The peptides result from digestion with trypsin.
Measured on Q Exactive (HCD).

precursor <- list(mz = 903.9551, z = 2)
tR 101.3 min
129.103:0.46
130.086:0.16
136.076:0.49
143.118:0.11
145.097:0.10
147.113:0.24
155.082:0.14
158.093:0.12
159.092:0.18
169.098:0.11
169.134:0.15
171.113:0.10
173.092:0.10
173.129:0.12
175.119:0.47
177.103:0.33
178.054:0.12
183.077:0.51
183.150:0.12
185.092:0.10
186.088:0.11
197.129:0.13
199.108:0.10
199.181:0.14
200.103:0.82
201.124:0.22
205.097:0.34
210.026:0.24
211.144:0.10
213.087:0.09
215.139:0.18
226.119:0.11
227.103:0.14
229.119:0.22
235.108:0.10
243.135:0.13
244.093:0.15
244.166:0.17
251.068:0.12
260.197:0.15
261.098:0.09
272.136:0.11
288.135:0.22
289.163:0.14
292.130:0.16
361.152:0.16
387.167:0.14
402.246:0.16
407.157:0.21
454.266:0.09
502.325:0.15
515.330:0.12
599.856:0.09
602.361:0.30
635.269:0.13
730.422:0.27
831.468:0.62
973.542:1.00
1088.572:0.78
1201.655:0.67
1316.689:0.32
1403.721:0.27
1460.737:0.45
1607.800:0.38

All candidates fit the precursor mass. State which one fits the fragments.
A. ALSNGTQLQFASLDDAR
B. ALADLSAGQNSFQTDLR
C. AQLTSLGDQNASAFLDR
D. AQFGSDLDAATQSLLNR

Choice D, AQFGSDLDAATQSLLNR.

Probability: 0.99
Fragment annotation:
int(AT-CO)	145.097
int(AT-H2O)	155.082
y1-NH3	158.093
int(AT)	173.092
int(SL-CO)	173.129
y1	175.119
int(FG-CO)	177.103
b2-NH3	183.077
b2	200.103
int(SL)	201.124
int(FG)	205.097
int(DL)	229.119
y2-NH3	272.136
y2	289.163
int(FGS)	292.130
b4-NH3	387.167
y3	402.246
int(FGSD)	407.157
y4	515.330
y5	602.361
y6	730.422
y7	831.468
y9	973.542
y10	1088.572
y11	1201.655
y12	1316.689
y13	1403.721
y14	1460.737
y15	1607.800